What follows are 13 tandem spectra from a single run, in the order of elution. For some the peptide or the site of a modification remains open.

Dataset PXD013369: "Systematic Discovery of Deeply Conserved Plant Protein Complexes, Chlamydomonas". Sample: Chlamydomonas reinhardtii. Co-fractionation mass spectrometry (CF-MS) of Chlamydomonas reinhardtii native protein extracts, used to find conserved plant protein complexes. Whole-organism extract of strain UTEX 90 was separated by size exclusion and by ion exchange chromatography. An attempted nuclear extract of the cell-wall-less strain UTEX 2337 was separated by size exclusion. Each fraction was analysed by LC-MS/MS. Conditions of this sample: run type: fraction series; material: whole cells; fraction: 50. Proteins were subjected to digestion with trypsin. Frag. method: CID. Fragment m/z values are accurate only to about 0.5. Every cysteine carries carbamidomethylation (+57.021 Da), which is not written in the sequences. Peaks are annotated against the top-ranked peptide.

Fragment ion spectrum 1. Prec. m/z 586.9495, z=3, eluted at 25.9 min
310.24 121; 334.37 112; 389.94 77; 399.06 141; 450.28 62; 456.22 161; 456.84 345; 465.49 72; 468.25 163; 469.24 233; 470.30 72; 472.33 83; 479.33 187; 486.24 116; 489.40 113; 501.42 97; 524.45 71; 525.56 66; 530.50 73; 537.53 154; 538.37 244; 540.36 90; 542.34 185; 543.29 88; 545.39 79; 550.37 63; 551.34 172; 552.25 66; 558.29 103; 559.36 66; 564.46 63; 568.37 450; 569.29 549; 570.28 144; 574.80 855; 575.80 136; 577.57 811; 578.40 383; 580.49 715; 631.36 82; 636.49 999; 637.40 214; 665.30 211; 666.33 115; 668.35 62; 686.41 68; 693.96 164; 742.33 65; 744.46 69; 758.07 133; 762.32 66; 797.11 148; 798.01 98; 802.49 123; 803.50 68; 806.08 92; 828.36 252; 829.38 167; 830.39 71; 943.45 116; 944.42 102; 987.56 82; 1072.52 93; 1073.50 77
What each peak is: 479.33 -> y4 | 665.30 -> y5 | 828.36 -> y6 | 943.45 -> y7 | 472.33 -> y7(2+) | 1072.52 -> y8 | 636.49 -> y10(2+) | 693.96 -> y11(2+) | 758.07 -> y12(2+) | 486.24 -> b4 | 465.49 -> b8(2+) | 468.25 -> b4-H2O | 469.24 -> b4-NH3 | 668.35 -> b6-NH3 | 456.22 -> b8-H2O(2+) | 806.08 -> b13(2+) or y13-H2O(2+) | 580.49 -> parent-H2O(3+) | 470.30 -> b4-NH3 isotope | 666.33 -> y5 isotope | 829.38 -> y6 isotope | 1073.50 -> y8 isotope
Top hit: QNKDAKEDYWFNAK selected as M+2
Confidence in the match: 99%
Also possible: none in contention
Explained intensity: 37%; Bonds covered: 8 of 13; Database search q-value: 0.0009; Source protein: Zygote-specific Zys3 like protein (EZY9, A2PZC0); Residues: 167-180

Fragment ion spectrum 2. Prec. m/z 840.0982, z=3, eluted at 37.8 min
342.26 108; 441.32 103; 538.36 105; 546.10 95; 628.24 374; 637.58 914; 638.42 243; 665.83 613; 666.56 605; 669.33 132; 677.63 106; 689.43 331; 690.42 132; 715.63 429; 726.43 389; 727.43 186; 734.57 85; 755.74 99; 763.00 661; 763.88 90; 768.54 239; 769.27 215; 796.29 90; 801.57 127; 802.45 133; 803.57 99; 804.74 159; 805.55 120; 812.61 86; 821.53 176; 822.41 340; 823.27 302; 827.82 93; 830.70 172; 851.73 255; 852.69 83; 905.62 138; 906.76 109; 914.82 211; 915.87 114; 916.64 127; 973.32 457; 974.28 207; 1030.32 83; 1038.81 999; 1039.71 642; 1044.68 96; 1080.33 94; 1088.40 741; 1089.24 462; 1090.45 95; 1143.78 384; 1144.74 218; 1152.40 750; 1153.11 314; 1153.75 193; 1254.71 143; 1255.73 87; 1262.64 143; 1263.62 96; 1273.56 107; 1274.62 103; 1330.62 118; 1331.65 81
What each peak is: 689.43 -> y6 | 802.45 -> y7 | 1044.68 -> y9 | 1254.71 -> y11 | 628.24 -> y11(2+) | 677.63 -> y12(2+) | 851.73 -> y16(2+) | 973.32 -> y18(2+) | 1038.81 -> y19(2+) | 1088.40 -> y20(2+) | 1152.40 -> y21(2+) | 768.54 -> y21(3+) | 801.57 -> y22(3+) | 342.26 -> b3 | 441.32 -> b4 | 1262.64 -> b12 | 914.82 -> b17(2+) | 669.33 -> b6-NH3 | 905.62 -> b17-H2O(2+) | 690.42 -> y6 isotope | 1255.73 -> y11 isotope | 1263.62 -> b12 isotope
Top hit: NVQVMNEGPGHVPLNKIPENMAK selected as M+2
Confidence in the match: 90%
Also possible: none in contention
Explained intensity: 37%; Bonds covered: 11 of 22; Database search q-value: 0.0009; Source protein: Uncharacterized protein (CHLRE_05g240850v5, A8J841); Residues: 419-441

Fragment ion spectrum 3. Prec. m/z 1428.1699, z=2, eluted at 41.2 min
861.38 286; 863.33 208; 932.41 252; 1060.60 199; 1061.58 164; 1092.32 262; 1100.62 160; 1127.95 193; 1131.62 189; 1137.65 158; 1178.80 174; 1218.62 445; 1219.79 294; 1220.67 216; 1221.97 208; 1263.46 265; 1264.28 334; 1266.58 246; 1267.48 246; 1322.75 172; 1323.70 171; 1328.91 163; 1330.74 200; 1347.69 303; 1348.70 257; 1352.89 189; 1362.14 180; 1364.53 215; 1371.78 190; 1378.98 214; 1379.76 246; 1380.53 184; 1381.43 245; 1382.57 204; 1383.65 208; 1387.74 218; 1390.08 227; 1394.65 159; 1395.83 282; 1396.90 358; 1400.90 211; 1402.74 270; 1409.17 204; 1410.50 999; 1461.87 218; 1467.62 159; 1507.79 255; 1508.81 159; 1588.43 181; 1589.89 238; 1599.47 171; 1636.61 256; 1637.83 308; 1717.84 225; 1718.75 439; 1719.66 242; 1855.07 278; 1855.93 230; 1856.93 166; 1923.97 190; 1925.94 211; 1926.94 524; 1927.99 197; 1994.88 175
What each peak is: 861.38 -> y8 | 932.41 -> y9 | 1060.60 -> y10 | 1131.62 -> y11 | 1218.62 -> y12 | 1347.69 -> y13 | 1589.89 -> y15 | 1718.75 -> y16 | 1926.94 -> y18 | 1371.78 -> y27(2+) | 1137.65 -> b12 | 1266.58 -> b13 | 1395.83 -> b14 | 1637.83 -> b16 | 1923.97 -> b19 | 1994.88 -> b20 | 1330.74 -> y13-NH3 | 1061.58 -> y10 isotope | 1219.79 -> y12 isotope | 1348.70 -> y13 isotope | 1719.66 -> y16 isotope | 1927.99 -> y18 isotope
Top hit: LSEAEAAGAEAHEQ[Deamidated]LESAQASQAAAEER
Confidence in the match: 55%
Also possible: LSEAEAAGAEAHEQLESAQ[Deamidated]ASQAAAEER - 25%; LSEAEAAGAEAHEQLESAQASQAAAEER selected as M+1 - 10%
Either deamidation, or the instrument picked a heavier isotope.
Source protein: Uncharacterized protein (CHLRE_07g336750v5, A0A2K3DKA0); Residues: 1347-1374

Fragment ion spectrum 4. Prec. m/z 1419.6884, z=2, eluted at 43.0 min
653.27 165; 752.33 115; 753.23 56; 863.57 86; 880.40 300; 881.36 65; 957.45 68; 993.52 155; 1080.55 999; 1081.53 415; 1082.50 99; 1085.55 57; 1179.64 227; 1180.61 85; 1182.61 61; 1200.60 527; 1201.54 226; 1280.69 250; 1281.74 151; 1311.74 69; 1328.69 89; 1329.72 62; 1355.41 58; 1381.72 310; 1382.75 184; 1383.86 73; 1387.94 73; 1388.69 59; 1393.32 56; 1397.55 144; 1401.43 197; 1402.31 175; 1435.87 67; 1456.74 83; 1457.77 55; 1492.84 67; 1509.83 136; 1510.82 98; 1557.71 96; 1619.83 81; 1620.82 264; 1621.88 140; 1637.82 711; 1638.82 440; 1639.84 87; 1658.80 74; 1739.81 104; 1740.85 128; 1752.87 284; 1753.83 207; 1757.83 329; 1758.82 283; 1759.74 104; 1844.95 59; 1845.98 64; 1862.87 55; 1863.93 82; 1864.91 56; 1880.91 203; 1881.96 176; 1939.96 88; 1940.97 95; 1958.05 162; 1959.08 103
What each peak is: 653.27 -> y5 | 752.33 -> y6 | 880.40 -> y7 | 993.52 -> y8 | 1080.55 -> y9 | 1179.64 -> y10 | 1280.69 -> y11 | 1381.72 -> y12 | 1509.83 -> y13 | 1637.82 -> y14 | 1752.87 -> y15 | 1880.91 -> y16 | 1355.41 -> y23(2+) | 957.45 -> b8 | 1085.55 -> b9 | 1200.60 -> b10 | 1328.69 -> b11 | 1456.74 -> b12 | 1557.71 -> b13 | 1658.80 -> b14 | 1757.83 -> b15 | 1844.95 -> b16 | 1958.05 -> b17 | 1492.84 -> y13-NH3 | 1619.83 -> y14-H2O | 1620.82 -> y14-NH3 | 1862.87 -> y16-H2O | 1863.93 -> y16-NH3 | 1182.61 -> b10-H2O | 1739.81 -> b15-H2O | 1740.85 -> b15-NH3 | 1939.96 -> b17-H2O | 753.23 -> y6 isotope | 881.36 -> y7 isotope | 1081.53 -> y9 isotope | 1180.61 -> y10 isotope | 1201.54 -> b10 isotope | 1281.74 -> y11 isotope | 1329.72 -> b11 isotope | 1382.75 -> y12 isotope | 1457.77 -> b12 isotope | 1510.82 -> y13 isotope | 1621.88 -> y14-NH3 isotope | 1638.82 -> y14 isotope | 1753.83 -> y15 isotope | 1758.82 -> b15 isotope | 1845.98 -> b16 isotope | 1864.91 -> y16-NH3 isotope | 1881.96 -> y16 isotope | 1959.08 -> b17 isotope
Top hit: KSQTFTTYQDQQTTVSIQVYEGER selected as M+1
Confidence in the match: 99%
Also possible: none in contention
Explained intensity: 87%; Bonds covered: 13 of 23; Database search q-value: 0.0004; Source protein: Uncharacterized protein (CHLRE_02g080700v5, A8I7T8); Residues: 449-472

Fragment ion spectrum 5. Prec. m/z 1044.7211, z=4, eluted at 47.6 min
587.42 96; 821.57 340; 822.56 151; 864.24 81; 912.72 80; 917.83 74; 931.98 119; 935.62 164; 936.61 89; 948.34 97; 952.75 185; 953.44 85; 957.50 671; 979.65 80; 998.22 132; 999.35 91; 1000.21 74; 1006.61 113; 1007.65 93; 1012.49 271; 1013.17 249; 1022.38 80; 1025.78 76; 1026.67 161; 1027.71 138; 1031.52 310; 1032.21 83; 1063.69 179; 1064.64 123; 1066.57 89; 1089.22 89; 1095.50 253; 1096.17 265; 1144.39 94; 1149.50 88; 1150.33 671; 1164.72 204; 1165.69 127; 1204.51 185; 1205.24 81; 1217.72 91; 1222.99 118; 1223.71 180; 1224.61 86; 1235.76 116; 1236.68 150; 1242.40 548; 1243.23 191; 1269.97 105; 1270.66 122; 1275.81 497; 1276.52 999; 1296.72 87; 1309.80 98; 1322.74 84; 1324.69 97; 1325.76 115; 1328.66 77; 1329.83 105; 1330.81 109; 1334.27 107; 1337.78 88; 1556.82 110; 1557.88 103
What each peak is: 587.42 -> y4 | 821.57 -> y6 | 935.62 -> y7 | 1006.61 -> y8 | 1063.69 -> y9 | 1164.72 -> y10 | 1235.76 -> y11 | 1556.82 -> y14 | 864.24 -> y16(2+) | 1066.57 -> y29(3+) | 1095.50 -> y30(3+) | 1275.81 -> y35(3+) | 948.34 -> b16(2+) | 1309.80 -> b23(2+) | 1334.27 -> b36(3+) | 917.83 -> y7-H2O | 1217.72 -> y11-H2O | 822.56 -> y6 isotope | 936.61 -> y7 isotope | 1064.64 -> y9 isotope | 1165.69 -> y10 isotope | 1557.88 -> y14 isotope
Top hit: WYTGGYYSSNTCGTCHNHAMVAVGYTATGANPHWLIR selected as M+2
Confidence in the match: 95%
Also possible: none in contention
Explained intensity: 30%; Bonds covered: 14 of 36; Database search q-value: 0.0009; Source protein: Peptidase C1A papain C-terminal domain-containing protein (CHLRE_01g010832v5, A0A2K3E5G0); Residues: 383-419

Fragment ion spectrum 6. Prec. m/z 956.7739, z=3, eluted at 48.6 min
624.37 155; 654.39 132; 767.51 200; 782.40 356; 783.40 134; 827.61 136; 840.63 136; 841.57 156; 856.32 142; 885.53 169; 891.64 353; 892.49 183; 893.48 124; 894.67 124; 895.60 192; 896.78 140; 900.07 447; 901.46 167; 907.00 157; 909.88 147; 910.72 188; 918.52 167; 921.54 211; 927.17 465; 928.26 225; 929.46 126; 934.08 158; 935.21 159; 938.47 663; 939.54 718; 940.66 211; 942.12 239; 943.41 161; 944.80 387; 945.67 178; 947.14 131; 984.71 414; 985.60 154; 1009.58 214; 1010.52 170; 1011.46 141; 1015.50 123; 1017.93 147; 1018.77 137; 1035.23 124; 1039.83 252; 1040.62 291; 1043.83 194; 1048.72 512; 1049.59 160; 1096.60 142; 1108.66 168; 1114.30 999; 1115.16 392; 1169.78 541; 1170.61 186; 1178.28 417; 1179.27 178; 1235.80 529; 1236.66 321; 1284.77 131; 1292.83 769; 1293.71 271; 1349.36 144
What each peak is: 654.39 -> y5 | 782.40 -> y7 | 895.60 -> y8 | 1009.58 -> y9 | 1108.66 -> y10 | 767.51 -> y13(2+) | 891.64 -> y15(2+) | 927.17 -> y16(2+) | 984.71 -> y17(2+) | 1048.72 -> y18(2+) | 1114.30 -> y19(2+) | 1178.28 -> y20(2+) | 1235.80 -> y21(2+) | 1292.83 -> y22(2+) | 1349.36 -> y23(2+) | 900.07 -> y23(3+) | 1015.50 -> b9 | 1043.83 -> b18(2+) | 783.40 -> y7 isotope | 896.78 -> y8 isotope | 1010.52 -> y9 isotope
Top hit: LGLNDQMQDATFHQCVNLGAYESQK selected as M+1
Confidence in the match: 90%
Also possible: none in contention
Explained intensity: 43%; Bonds covered: 15 of 24; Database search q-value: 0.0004; Source protein: Uncharacterized protein (CHLRE_16g685277v5, A8JA80); Residues: 239-263

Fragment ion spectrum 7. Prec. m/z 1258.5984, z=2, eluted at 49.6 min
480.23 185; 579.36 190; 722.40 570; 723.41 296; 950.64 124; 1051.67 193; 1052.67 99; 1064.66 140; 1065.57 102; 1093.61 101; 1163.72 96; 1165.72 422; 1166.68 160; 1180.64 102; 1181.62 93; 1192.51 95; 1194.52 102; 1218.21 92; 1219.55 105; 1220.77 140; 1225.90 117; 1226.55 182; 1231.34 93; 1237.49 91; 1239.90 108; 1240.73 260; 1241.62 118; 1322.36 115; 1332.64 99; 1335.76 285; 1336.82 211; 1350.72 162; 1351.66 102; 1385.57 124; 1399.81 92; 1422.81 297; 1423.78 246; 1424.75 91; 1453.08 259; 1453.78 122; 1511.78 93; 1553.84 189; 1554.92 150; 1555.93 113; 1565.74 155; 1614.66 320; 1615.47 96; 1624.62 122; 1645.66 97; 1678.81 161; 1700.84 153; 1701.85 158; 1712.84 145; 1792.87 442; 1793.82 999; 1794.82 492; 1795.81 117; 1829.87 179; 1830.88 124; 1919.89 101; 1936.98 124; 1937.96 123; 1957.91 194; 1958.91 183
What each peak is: 480.23 -> y4 | 579.36 -> y5 | 950.64 -> y9 | 1051.67 -> y10 | 1165.72 -> y11 | 1335.76 -> y13 | 1422.81 -> y14 | 1553.84 -> y15 | 1700.84 -> y16 | 1829.87 -> y17 | 1957.91 -> y18 | 1093.61 -> b9 | 1180.64 -> b10 | 1237.49 -> b11 | 1350.72 -> b12 | 1565.74 -> b14 | 1936.98 -> b18 | 1219.55 -> b11-H2O | 1332.64 -> b12-H2O | 1919.89 -> b18-NH3 | 1052.67 -> y10 isotope | 1166.68 -> y11 isotope | 1181.62 -> b10 isotope | 1336.82 -> y13 isotope | 1351.66 -> b12 isotope | 1423.78 -> y14 isotope | 1554.92 -> y15 isotope | 1701.85 -> y16 isotope | 1830.88 -> y17 isotope | 1937.96 -> b18 isotope | 1958.91 -> y18 isotope
Top hit: TSQQIQEM[Oxidation]MSGLNTSNAVVAFDK selected as M+1
Confidence in the match: 90%
Also possible: TSQQIQEMM[Oxidation]SGLNTSNAVVAFDK selected as M+1 - 10%
Too few site-determining ions to place the modification firmly.
Explained intensity: 44%; Bonds covered: 12 of 22; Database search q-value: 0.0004; Source protein: Chloroplast vesicle-inducing protein in plastids 1 (CHLRE_13g583550v5, Q66YD0); Residues: 185-207

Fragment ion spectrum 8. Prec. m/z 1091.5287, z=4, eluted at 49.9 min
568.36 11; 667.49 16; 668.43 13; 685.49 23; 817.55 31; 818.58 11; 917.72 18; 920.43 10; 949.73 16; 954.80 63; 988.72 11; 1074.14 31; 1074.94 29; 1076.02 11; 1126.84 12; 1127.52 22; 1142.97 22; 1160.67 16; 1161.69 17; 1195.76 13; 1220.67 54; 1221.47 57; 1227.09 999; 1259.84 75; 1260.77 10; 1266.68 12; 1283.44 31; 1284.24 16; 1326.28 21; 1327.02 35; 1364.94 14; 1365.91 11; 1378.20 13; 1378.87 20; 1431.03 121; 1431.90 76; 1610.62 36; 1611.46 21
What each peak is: 1431.03 -> y25(2+) | 1610.62 -> y28(2+) | 1074.14 -> y28(3+) | 1283.44 -> y35(3+) | 1326.28 -> y36(3+) | 685.49 -> b7
Top hit: TQGVEAVPTTGTPFDPNIHDAIMREPSNSHPDGTVLQEFR selected as M+2
Confidence in the match: 80%
Also possible: TQGVEAVPTTGTPFDPNIHDAIMREPSN[Deamidated]SHPDGTVLQEFR selected as M+1 - 5%
Either deamidation, or the instrument picked a heavier isotope.
Source protein: GrpE protein homolog (CGE1, Q945T1); Residues: 191-230

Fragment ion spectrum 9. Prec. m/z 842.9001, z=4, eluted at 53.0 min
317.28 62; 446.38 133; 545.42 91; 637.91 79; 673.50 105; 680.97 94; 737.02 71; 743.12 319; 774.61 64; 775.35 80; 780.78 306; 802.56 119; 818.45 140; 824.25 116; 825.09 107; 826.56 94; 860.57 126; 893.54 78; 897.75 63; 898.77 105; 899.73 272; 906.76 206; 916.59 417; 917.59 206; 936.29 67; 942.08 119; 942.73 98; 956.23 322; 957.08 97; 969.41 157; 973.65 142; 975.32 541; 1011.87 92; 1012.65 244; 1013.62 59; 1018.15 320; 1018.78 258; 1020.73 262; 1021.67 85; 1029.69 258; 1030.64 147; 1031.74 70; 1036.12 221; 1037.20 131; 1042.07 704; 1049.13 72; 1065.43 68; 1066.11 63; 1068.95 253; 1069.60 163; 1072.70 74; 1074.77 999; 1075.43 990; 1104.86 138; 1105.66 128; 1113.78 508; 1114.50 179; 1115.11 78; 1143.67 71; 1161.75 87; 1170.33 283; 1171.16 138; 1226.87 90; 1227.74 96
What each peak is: 317.28 -> y3 | 446.38 -> y4 | 545.42 -> y5 | 673.50 -> y6 | 802.56 -> y7 | 916.59 -> y8 | 1029.69 -> y9 | 775.35 -> b15(2+) | 906.76 -> b17(2+) | 956.23 -> b18(2+) | 637.91 -> b18(3+) | 1020.73 -> b19(2+) | 680.97 -> b19(3+) | 1049.13 -> b20(2+) | 1113.78 -> b21(2+) | 743.12 -> b21(3+) | 1170.33 -> b22(2+) | 780.78 -> b22(3+) | 1226.87 -> b23(2+) | 818.45 -> b23(3+) | 942.08 -> b26(3+) | 1018.15 -> b28(3+) | 1074.77 -> b10 or b30(3+) | 917.59 -> y8 isotope | 1030.64 -> y9 isotope
Top hit: QLHSVADEHGDASMADFVEGELLNEQVEAVK selected as M+1
Confidence in the match: 90%
Also possible: none in contention
Explained intensity: 47%; Bonds covered: 13 of 30; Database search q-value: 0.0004; Source protein: Ferritin (Fer1, Q8LRU1); Residues: 184-214

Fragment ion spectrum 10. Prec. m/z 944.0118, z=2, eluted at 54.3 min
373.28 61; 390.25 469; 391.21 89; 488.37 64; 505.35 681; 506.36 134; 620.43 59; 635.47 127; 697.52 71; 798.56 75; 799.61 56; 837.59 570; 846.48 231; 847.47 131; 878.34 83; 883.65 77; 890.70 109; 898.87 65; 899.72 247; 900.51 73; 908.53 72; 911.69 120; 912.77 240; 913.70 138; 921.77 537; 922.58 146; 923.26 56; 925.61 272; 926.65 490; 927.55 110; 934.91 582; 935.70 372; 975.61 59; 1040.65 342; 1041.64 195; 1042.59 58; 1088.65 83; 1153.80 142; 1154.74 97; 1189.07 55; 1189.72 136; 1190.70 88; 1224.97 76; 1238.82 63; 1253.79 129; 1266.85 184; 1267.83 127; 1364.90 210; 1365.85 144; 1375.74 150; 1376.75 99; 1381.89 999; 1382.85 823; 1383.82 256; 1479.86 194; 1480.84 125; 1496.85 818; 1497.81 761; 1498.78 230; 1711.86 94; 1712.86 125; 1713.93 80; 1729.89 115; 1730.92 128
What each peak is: 390.25 -> y3 | 505.35 -> y4 | 620.43 -> y5 | 846.48 -> y7 | 975.61 -> y8 | 1088.65 -> y9 | 1189.72 -> y10 | 1375.74 -> y11 | 1729.89 -> y15 | 697.52 -> b6 | 798.56 -> b7 | 911.69 -> b8 | 1040.65 -> b9 | 1153.80 -> b10 | 1266.85 -> b11 | 1381.89 -> b12 | 1496.85 -> b13 | 1711.86 -> b15 | 373.28 -> y3-NH3 | 1712.86 -> y15-NH3 | 1364.90 -> b12-NH3 | 1479.86 -> b13-NH3 | 883.65 -> a8 | 1238.82 -> a11 | 934.91 -> parent-H2O(2+) | 391.21 -> y3 isotope | 506.36 -> y4 isotope | 847.47 -> y7 isotope | 1041.64 -> b9 isotope | 1154.74 -> b10 isotope | 1190.70 -> y10 isotope | 1267.83 -> b11 isotope | 1365.85 -> b12-NH3 isotope | 1376.75 -> y11 isotope | 1382.85 -> b12 isotope | 1480.84 -> b13-NH3 isotope | 1497.81 -> b13 isotope | 1713.93 -> y15-NH3 isotope | 1730.92 -> y15 isotope
Top hit: RGALIWTIELIDDTNR selected as M+1
Confidence in the match: 99%
Also possible: none in contention
Explained intensity: 66%; Bonds covered: 11 of 15; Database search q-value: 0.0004; Source protein: Coatomer subunit delta (CHLRE_02g089100v5, A8I901); Residues: 434-449

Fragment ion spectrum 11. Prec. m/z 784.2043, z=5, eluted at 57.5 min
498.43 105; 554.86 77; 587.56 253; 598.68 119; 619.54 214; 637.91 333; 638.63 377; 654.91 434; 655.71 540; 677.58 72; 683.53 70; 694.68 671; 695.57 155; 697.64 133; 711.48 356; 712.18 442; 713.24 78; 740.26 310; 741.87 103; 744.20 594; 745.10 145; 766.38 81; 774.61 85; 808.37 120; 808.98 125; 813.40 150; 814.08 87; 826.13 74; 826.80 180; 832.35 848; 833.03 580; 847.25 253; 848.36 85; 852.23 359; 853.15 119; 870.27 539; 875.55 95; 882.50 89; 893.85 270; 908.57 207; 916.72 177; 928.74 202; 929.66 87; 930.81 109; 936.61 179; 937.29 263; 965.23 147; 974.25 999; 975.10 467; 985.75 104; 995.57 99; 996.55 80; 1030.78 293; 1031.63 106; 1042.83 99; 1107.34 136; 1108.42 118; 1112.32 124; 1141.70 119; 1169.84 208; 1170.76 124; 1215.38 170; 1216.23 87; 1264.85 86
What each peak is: 637.91 -> y11(2+) | 694.68 -> y12(2+) | 744.20 -> y13(2+) | 852.23 -> y15(2+) | 974.25 -> y17(2+) | 1030.78 -> y18(2+) | 1112.32 -> y19(2+) | 741.87 -> y19(3+) | 1169.84 -> y20(2+) | 813.40 -> y21(3+) | 832.35 -> y22(3+) | 936.61 -> y25(3+) | 683.53 -> b6 | 882.50 -> b8 | 995.57 -> b9 | 498.43 -> b9(2+) | 554.86 -> b10(2+) | 619.54 -> b11(2+) | 654.91 -> b12(2+) | 711.48 -> b13(2+) | 740.26 -> b14(2+) | 847.25 -> b16(2+) | 928.74 -> b17(2+) | 1042.83 -> b19(2+) | 1107.34 -> b20(2+) | 1215.38 -> b22(2+) | 1264.85 -> b23(2+) | 826.13 -> y22-H2O(3+) | 1141.70 -> b21-H2O(2+) | 996.55 -> b9 isotope
Top hit: IGHFVEAQILEALGVDYIDESEVLTPADEIHHINK selected as M+2
Confidence in the match: 95%
Also possible: none in contention
Explained intensity: 54%; Bonds covered: 17 of 34; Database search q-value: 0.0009; Source protein: pyridoxal 5'-phosphate synthase (glutamine hydrolyzing) (CHLRE_15g643550v5, A0A2K3CWZ6); Residues: 87-121

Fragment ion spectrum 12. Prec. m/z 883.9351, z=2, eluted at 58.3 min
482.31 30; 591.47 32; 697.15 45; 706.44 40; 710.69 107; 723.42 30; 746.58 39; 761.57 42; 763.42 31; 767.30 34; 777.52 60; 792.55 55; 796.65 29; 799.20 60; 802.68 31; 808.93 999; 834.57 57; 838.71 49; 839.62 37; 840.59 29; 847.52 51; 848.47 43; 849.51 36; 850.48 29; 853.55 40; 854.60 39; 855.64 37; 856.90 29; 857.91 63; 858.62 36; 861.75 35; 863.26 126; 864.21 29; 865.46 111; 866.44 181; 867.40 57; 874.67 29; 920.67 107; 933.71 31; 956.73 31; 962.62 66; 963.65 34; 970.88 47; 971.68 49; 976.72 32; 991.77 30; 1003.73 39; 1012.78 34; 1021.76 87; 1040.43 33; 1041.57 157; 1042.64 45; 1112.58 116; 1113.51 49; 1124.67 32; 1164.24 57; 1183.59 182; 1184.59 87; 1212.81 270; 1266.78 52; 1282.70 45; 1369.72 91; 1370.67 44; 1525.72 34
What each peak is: 591.47 -> y6 | 706.44 -> y7 | 777.52 -> y8 | 1041.57 -> y10 | 1112.58 -> y11 | 1183.59 -> y12 | 1282.70 -> y13 | 1369.72 -> y14 | 1525.72 -> y16 | 763.42 -> y16(2+) | 962.62 -> a10 | 1042.64 -> y10 isotope | 1113.51 -> y11 isotope | 1184.59 -> y12 isotope | 1370.67 -> y14 isotope
Top hit: LQGVSVAAYTADAAAACK
Confidence in the match: 80%
Also possible: none in contention

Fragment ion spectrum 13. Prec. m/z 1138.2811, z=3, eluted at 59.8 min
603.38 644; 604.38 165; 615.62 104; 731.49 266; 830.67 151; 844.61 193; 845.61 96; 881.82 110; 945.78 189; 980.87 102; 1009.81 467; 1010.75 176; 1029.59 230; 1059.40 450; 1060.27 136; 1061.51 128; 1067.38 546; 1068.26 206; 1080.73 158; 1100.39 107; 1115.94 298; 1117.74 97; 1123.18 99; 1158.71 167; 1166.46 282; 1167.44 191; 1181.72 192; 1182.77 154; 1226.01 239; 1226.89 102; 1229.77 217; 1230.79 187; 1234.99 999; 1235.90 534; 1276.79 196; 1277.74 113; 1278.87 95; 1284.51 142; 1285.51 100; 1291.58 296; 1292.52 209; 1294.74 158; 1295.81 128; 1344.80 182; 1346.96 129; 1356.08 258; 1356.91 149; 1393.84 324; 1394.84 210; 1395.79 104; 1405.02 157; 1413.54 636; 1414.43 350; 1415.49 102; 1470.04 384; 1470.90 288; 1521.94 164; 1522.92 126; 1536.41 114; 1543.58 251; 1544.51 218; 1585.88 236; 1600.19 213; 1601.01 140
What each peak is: 603.38 -> y5 | 731.49 -> y6 | 844.61 -> y7 | 1158.71 -> y10 | 1229.77 -> y11 | 615.62 -> y11(2+) | 1344.80 -> y12 | 881.82 -> y17(2+) | 945.78 -> y19(2+) | 1009.81 -> y21(2+) | 1059.40 -> y22(2+) | 1115.94 -> y23(2+) | 1166.46 -> y24(2+) | 1234.99 -> y25(2+) | 1291.58 -> y26(2+) | 1356.08 -> y27(2+) | 1413.54 -> y28(2+) | 1470.04 -> y29(2+) | 1543.58 -> y30(2+) | 1029.59 -> y30(3+) | 1600.19 -> y31(2+) | 1067.38 -> y31(3+) | 1080.73 -> b9 | 1181.72 -> b10 | 1294.74 -> b11 | 1393.84 -> b12 | 1521.94 -> b14 | 1284.51 -> b26(2+) | 1405.02 -> b28(2+) | 1585.88 -> y15-H2O | 1276.79 -> b11-H2O | 604.38 -> y5 isotope | 845.61 -> y7 isotope | 1182.77 -> b10 isotope | 1230.79 -> y11 isotope | 1277.74 -> b11-H2O isotope | 1295.81 -> b11 isotope | 1394.84 -> b12 isotope | 1522.92 -> b14 isotope
Top hit: IVLFIDEIHTIVGAGATGGAMDASNLLKPMLSR selected as M+2
Confidence in the match: 95%
Also possible: none in contention
Explained intensity: 71%; Bonds covered: 19 of 32; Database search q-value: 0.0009; Source protein: Clp R domain-containing protein (CHLRE_02g090850v5, A0A2K3E193); Residues: 370-402